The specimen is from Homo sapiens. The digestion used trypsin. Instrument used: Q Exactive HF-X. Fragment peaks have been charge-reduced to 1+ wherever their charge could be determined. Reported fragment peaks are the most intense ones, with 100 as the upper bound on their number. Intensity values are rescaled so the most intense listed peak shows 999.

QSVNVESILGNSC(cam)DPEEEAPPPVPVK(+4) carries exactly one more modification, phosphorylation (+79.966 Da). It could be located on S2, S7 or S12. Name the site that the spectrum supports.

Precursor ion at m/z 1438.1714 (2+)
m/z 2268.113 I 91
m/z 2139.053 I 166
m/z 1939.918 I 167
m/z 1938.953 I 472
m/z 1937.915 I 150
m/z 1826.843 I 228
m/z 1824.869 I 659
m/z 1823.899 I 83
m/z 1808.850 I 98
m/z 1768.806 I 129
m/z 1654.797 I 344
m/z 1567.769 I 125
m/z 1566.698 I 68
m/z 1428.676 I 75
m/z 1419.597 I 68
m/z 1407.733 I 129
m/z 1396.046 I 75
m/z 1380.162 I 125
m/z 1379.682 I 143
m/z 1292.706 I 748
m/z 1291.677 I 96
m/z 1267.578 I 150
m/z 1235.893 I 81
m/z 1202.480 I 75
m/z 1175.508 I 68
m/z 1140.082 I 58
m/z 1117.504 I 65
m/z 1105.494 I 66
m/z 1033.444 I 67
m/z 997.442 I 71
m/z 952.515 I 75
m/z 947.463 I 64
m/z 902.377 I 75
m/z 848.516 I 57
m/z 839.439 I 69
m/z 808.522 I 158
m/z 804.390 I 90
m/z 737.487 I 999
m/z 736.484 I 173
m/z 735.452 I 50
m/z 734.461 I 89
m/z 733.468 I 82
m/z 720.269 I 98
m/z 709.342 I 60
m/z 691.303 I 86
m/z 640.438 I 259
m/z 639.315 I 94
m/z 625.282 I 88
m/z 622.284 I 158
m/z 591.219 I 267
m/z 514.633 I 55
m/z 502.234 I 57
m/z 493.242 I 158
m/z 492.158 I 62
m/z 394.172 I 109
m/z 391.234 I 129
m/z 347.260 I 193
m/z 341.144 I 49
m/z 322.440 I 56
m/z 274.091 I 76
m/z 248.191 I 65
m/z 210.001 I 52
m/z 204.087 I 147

y(20) at 2139.053 and y(21) at 2268.113: consistent with S2, not with S7. y(15) at 1654.797, y(18) at 1938.953 and y(20) at 2139.053 can be matched with the modification on S2, but not with it on S12. So it is S2: QS(ph)VNVESILGNSC(cam)DPEEEAPPPVPVK(+4).

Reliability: near certain
Peak labels: 347.26 (y(3)) | 391.23 (int PPPV) | 492.16 (b(4)-NH3) | 591.22 (b(5)-NH3) | 639.32 (b(6)-H3PO4) | 640.44 (y(6)) | 720.27 (b(6)-NH3) | 737.49 (y(7)) | 808.52 (y(8)) | 839.44 (b(8)-H3PO4) | 952.52 (b(9)-H3PO4) | 1033.44 (b(9)-NH3) | 1292.71 (y(12)) | 1407.73 (y(13)) | 1567.77 (y(14)) | 1654.80 (y(15)) | 1768.81 (y(16)) | 1808.85 (y(17)-NH3) | 1938.95 (y(18)) | 2139.05 (y(20)) | 2268.11 (y(21))